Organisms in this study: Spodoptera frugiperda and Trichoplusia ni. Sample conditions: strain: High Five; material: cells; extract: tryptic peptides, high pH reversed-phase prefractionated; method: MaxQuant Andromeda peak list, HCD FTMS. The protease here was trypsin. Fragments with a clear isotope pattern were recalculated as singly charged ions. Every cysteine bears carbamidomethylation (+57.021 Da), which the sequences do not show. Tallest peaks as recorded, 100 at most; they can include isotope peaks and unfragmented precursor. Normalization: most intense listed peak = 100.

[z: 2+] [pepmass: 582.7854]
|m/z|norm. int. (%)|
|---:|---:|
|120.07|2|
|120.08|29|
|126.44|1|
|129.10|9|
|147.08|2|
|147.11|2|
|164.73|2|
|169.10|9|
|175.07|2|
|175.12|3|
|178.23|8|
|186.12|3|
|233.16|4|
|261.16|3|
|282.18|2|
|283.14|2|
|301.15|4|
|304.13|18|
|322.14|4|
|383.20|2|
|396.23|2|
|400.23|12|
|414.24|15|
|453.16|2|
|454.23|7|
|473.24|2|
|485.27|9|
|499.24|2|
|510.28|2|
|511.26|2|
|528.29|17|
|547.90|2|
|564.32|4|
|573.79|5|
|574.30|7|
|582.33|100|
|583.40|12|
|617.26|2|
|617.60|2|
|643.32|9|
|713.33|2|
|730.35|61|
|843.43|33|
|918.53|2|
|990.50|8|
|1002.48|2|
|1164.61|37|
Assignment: SSFLSDQPQR
Certainty: 99%
Mods: none
Elemental formula: C49H77N15O18
Monoisotopic mass: 1163.5571 Da
Precursor error: -0.7 ppm
Backbone bonds with an ion: 7 of 9
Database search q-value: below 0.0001
Protein: DENN domain-containing protein 5B (LOC113508422, A0A7E5X3N3)
Residues: 575-584
Organism: Trichoplusia ni
What each peak is: 175.12 y1 +R | 400.23 y3 +PQ | 528.29 y4 +Q | 643.32 y5 +D | 730.35 y6 +S | 843.43 y7 +L | 990.50 y8 +F | 175.07 b2 +SS | 322.14 b3 +F | 383.20 y3-NH3 | 510.28 y4-H2O | 511.26 y4-NH3 | 713.33 y6-NH3 | 304.13 b3-H2O | 147.08 a2 | 233.16 internal FL-CO | 261.16 internal FL | 120.08 Imm-F